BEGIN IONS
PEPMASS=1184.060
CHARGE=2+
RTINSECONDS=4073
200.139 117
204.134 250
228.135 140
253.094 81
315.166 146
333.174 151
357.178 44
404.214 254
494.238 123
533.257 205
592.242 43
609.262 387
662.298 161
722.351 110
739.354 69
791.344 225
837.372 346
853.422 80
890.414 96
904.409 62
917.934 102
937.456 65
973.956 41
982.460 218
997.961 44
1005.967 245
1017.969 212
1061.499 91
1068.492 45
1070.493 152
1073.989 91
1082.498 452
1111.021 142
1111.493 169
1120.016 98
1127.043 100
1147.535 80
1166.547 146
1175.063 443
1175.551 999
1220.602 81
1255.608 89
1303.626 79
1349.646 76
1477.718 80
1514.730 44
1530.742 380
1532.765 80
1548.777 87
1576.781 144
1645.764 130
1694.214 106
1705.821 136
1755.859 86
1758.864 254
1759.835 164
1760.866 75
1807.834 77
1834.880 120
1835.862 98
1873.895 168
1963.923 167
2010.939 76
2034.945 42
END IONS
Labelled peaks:
- 204.13: y2
- 333.17: y3
- 404.21: y4
- 533.26: y5
- 662.30: y6
- 791.34: y7
- 890.41: y8
- 1303.63: y11
- 1530.74: y13
- 1645.76: y14
- 1758.86: y15
- 1873.90: y16
- 937.46: y16++
- 2010.94: y17
- 1005.97: y17++
- 1070.49: y18++
- 1127.04: y19++
- 228.14: b2
- 357.18: b3
- 494.24: b4
- 609.26: b5
- 722.35: b6
- 837.37: b7
- 1220.60: b10
- 1349.65: b11
- 1477.72: b12
- 739.35: b12++
- 1576.78: b13
- 1705.82: b14
- 853.42: b14++
- 1834.88: b15
- 917.93: b15++
- 1963.92: b16
- 982.46: b16++
- 2034.95: b17
- 1017.97: b17++
- 1082.50: b18++
- 1111.02: b19++
- 315.17: y3-H2O
- 1061.50: y18-H2O++
- 592.24: b5-NH3
- 973.96: b16-NH3++
- 1073.99: b18-NH3++
- 200.14: a2
- 1548.78: a13
- 1175.06: precursor-H2O++
- 1175.55: precursor-NH3++
- 253.09: internal HD
ID: NLEHDLDNLREQVEEEAEGK (almost certain)
Mods: none
Calculated monoisotopic mass: 2366.0986 Da
Share of listed intensity explained: 85%
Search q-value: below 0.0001
Residues whose order the peaks leave open: N8-L9

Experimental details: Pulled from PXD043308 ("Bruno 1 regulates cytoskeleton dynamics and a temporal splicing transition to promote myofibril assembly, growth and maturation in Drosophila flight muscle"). The biological material was derived from Drosophila melanogaster. Experimental condition: material: flight muscle. Digestion: trypsin. Measured on Q Exactive HF (HCD).